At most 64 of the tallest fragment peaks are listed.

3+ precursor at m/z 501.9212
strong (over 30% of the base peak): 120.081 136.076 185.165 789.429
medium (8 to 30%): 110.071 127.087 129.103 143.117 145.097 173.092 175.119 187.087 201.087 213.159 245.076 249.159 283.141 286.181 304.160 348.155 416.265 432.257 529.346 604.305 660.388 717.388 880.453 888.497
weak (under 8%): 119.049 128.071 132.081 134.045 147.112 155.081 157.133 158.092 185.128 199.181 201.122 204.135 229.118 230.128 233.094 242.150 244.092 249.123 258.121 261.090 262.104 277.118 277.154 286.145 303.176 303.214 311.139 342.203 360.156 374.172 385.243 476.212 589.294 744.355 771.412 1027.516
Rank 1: YLAEFYIGDERK
P(correct): 99%
Modified residues: none
Formula: C70H102N16O21
Precursor mass error: +0.8 ppm
Explained intensity: 33%
Backbone bonds with an ion: 8 of 11
From protein: 14-3-3 protein epsilon (DPMN_015443, A0A9D4S663)
Residues: 131-142
Organism: Dreissena polymorpha
Order not fixed by the main ion series: Y1-L2, A3-E4, G8-D9
Explained peaks:
- imm(Y), 136.076
- imm(F), 120.081
- a2, 249.159
- y5, 604.305
- y3, 432.257
- y6, 717.388
- y7, 880.453
- y1-H2O, 129.103
- internal AEF, 348.155
- y8, 1027.516
- b2, 277.154
- y2, 303.214
- y1, 147.112
Likely co-fragmented peptide: IVEMLIQR (2+), giving y1 175.119, b2 213.159, y2 303.176, b3 342.203, y3 416.265, y4 529.346, y5 660.388, y6 789.429, y7 888.497

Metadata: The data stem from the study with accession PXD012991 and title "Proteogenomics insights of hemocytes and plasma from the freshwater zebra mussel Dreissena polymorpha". Origin (species): Dreissena polymorpha. The proteins had been digested by trypsin. Data acquired on Q Exactive.